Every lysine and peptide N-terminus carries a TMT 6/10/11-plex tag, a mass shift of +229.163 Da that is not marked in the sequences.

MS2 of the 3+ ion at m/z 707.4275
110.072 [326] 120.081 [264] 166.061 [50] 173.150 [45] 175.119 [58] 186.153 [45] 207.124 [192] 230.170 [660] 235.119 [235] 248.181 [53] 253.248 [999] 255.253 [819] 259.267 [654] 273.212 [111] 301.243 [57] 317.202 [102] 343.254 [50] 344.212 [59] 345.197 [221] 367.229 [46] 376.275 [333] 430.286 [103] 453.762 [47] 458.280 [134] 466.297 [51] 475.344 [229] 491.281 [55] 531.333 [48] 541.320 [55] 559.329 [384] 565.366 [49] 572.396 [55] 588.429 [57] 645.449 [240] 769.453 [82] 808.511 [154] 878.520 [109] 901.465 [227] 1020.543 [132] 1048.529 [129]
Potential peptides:
  HVVFGHVIEGLDIVK | 99%
Elemental formula: C94[13C]8H164N22[15N]2O24
Calculated monoisotopic mass: 2119.2559 Da
Precursor error: +2.2 ppm
Share of listed intensity explained: 28%
Bonds covered: 8 of 14
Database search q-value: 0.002
Taxon: Pisum sativum
Residues the ladder does not order: F4-G5, V7-D12
Peak identities: y1 at 376.275, y2 at 475.344, y3 at 588.429, b1 at 367.229, b2 at 466.297, b3 at 565.366, b5 at 769.453, b6++ at 453.762, immonium H at 110.072, immonium F at 120.081, tag ion at 230.170

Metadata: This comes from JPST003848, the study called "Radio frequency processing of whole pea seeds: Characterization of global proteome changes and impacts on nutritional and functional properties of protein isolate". Sample source (organism): Lathyrus oleraceus subsp. oleraceus. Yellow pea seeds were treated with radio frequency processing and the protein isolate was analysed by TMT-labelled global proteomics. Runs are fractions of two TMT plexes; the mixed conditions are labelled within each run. Sample conditions: material: seed protein isolate. Protein digestion was performed with trypsin. Run on Q Exactive.